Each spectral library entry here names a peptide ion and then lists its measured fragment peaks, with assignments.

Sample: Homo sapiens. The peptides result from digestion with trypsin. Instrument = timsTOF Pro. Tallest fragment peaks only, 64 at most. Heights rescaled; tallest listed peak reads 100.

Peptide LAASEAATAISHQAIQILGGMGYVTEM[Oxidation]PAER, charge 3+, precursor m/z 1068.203
430.198: 11% / 470.234: 13% / 472.251: 75% [y4] / 515.287: 19% [a6] / 525.270: 11% [b6-H2O] / 543.281: 17% [b6] / 555.279: 11% / 614.318: 17% [b7] / 619.295: 11% [y5] / 622.301: 12%
626.319: 27% [b13++] / 636.319: 11% / 659.884: 10% / 661.841: 60% [b14++] / 662.333: 15% / 668.357: 17% / 670.836: 11% / 673.860: 10% / 684.337: 16% / 695.337: 11%
697.352: 16% [b8-H2O] / 718.387: 24% [b15++] / 718.886: 39% [b15++ isotope] / 726.359: 14% / 726.862: 16% / 727.390: 23% / 746.880: 10% / 746.893: 10% / 748.332: 36% [y6] / 749.324: 17%
782.412: 68% [b16++] / 816.939: 13% / 824.953: 15% / 838.952: 37% [b17++] / 839.452: 72% [b17++ isotope] / 849.378: 100% [y7] / 851.383: 35% / 857.438: 12% / 884.458: 13% / 885.417: 11%
887.501: 15% / 893.488: 12% / 895.990: 20% / 899.494: 12% [b10] / 943.009: 10% / 948.444: 95% [y8] / 953.019: 17% / 1011.558: 10% / 1038.558: 13% / 1062.851: 15%
1168.527: 58% [y10] / 1210.113: 11% / 1296.148: 10% / 1299.572: 24% [y11] / 1310.656: 11% / 1322.678: 25% [b14] / 1331.657: 13% / 1349.600: 11% / 1367.752: 11% / 1413.615: 42% [y13]
1414.588: 14% / 1415.621: 29% / 1431.712: 10% / 1526.698: 18% [y14]
Probability: 99%